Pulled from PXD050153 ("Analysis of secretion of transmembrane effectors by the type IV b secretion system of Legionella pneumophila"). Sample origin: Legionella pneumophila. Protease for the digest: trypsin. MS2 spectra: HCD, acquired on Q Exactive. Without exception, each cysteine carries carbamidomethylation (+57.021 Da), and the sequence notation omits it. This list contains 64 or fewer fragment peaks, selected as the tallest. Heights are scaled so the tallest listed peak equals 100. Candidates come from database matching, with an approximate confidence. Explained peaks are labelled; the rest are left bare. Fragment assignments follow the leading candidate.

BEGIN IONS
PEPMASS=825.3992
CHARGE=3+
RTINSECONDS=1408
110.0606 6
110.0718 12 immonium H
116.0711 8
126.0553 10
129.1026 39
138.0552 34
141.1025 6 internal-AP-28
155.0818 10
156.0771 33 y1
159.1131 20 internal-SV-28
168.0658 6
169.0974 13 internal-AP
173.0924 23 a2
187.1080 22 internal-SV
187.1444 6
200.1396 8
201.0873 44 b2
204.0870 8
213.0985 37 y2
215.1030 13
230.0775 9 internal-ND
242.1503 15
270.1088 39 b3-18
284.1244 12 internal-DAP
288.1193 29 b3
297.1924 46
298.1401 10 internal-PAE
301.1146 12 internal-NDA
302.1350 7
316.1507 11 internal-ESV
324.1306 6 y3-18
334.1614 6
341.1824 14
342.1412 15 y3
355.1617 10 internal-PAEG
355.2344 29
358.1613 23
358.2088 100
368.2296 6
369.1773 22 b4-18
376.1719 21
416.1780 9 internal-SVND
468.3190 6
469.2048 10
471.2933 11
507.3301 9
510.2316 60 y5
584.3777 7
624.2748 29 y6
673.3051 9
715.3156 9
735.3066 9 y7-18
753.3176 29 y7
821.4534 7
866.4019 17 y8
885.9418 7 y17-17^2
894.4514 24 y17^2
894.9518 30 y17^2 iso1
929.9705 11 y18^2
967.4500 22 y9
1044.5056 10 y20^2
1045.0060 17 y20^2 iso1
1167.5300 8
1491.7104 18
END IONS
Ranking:
1) AESVNDAPVKPVNGETIENPAEGH	confident, 99%
Calculated mass: 2473.1721 Da; Mass error: +1.5 ppm; Cleavages seen: 13 of 23; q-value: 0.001; Protein match: ATP-dependent zinc metalloprotease FtsH (ftsH, A0AAN5R5P2); Residues: 613-636; Organism: Legionella pneumophila; Measured neutral mass: 2473.176 Da